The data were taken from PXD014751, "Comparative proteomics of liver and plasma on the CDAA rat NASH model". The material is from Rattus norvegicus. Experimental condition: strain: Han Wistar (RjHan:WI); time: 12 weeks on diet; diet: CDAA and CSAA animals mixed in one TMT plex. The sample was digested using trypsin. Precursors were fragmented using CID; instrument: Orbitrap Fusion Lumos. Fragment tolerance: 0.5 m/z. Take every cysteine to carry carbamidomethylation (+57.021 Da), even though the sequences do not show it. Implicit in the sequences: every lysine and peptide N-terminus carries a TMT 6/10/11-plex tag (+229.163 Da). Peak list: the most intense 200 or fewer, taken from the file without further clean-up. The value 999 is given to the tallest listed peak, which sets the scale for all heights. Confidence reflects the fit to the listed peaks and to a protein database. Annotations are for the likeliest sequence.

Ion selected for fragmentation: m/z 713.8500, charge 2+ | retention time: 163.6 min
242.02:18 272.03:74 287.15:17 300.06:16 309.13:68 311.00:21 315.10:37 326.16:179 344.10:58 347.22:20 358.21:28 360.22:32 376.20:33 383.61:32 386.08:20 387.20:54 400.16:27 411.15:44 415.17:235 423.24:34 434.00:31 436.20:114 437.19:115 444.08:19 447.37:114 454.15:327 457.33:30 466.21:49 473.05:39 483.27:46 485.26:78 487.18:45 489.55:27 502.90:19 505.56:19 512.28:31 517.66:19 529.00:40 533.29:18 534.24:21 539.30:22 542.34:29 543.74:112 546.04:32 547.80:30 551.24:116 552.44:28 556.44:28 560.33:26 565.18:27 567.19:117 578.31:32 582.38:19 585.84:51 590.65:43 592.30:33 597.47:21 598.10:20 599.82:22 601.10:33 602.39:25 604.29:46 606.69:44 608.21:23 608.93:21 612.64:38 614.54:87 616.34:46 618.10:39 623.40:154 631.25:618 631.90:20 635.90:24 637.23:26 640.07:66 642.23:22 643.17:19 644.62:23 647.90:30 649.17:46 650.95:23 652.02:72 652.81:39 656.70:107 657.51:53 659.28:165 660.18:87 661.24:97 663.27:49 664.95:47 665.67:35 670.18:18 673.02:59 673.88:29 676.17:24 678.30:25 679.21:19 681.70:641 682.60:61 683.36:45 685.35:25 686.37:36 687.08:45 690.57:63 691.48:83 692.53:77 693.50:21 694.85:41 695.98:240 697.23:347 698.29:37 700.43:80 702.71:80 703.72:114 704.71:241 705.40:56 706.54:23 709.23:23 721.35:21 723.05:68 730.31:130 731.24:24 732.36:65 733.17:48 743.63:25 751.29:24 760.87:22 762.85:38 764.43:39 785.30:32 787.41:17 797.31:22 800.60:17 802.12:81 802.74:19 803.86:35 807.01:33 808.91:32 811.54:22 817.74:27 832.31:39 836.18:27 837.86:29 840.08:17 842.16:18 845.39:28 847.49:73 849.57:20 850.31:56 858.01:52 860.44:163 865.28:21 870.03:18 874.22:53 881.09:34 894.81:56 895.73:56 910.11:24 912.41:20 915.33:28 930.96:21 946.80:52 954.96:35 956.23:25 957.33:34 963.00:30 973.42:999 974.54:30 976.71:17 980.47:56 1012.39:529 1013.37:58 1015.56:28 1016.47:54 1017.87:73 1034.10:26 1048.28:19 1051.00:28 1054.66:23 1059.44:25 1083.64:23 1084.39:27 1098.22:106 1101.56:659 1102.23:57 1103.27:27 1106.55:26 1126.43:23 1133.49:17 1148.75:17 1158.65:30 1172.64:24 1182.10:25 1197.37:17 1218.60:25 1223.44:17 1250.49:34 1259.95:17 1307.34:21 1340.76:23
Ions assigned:
y2	326.16
b1	344.10
a2	387.20
b2	415.17
y3-H2O	436.20
y3-NH3	437.19
y3	454.15
b3	512.28
b4-H2O	551.24
y4	567.19
b5	697.23
b5+i	698.29
precursor-H2O(2+)	704.71
y5	730.31
y5+i	731.24
b6	860.44
y7	915.33
b7	973.42
b7+i	974.54
y8	1012.39
y8+i	1013.37
b8	1101.56
Peptide: NAPGQYIQCF
How sure: firm
Modified residues: only the fixed ones
Chemical formula: C61[13C]4H96N15[15N]O18S
Theoretical neutral mass: 1425.6914 Da
Precursor mass error: -4.2 ppm
Matched intensity: 36%
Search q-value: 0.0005
Protein: Dedicator of cytokinesis 2 (Dock2, A0A8I5ZRT6)
Protein's organism: Rattus norvegicus
Residues whose order the peaks leave open: G4-Q5, C9-F10